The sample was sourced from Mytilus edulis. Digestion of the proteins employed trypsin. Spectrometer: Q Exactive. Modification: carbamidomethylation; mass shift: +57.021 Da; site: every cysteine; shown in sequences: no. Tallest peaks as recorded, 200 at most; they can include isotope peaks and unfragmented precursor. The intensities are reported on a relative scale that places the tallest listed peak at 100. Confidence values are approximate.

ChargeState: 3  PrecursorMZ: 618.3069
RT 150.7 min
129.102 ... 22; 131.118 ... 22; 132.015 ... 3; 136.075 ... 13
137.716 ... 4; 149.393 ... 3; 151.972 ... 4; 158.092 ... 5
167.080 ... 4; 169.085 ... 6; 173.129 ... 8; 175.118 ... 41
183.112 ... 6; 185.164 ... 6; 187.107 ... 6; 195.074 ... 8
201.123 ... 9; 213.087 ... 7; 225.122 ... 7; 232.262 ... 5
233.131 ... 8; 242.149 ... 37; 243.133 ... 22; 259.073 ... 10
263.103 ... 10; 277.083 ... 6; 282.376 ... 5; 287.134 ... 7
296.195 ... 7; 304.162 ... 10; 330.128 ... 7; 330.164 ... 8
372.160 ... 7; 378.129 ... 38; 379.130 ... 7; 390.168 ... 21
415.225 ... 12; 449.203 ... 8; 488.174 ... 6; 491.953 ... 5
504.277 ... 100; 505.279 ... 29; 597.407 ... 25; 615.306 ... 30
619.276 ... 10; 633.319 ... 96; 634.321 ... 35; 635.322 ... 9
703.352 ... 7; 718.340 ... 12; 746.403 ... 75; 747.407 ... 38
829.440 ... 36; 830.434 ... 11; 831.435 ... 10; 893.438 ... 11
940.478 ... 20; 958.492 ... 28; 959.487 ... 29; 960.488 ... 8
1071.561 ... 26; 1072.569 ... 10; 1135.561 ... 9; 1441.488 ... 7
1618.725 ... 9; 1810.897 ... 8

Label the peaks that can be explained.
y1: 175.118
y2: 304.162
y4: 504.277
y5: 633.319
y6: 746.403
y7: 893.438
y9: 1135.561
b2: 242.149
b6: 718.340
y1-NH3: 158.092
y2-NH3: 287.134
y5-H2O: 615.306
y7-CH4SO: 829.440
y9-CH4SO: 1071.561
b2-NH3: 225.122
internal SL-CO: 173.129
internal SL-H2O: 183.112
internal SL: 201.123
internal LE: 243.133
internal EM(ox)-H2O: 259.073
internal FD: 263.103
internal EM(ox): 277.083
internal DDV: 330.128
internal LES: 330.164
internal LEM(ox)-H2O: 372.160
internal FDD: 378.129
internal LEM(ox): 390.168
internal FDD M+1: 379.130
y4 M+1: 505.279
y5 M+1: 634.321
y5 M+2: 635.322
y6 M+1: 747.407
y9-CH4SO M+1: 1072.569

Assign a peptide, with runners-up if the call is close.
LQFDDVLEM(ox)LESLER
How sure: secure
Next best: none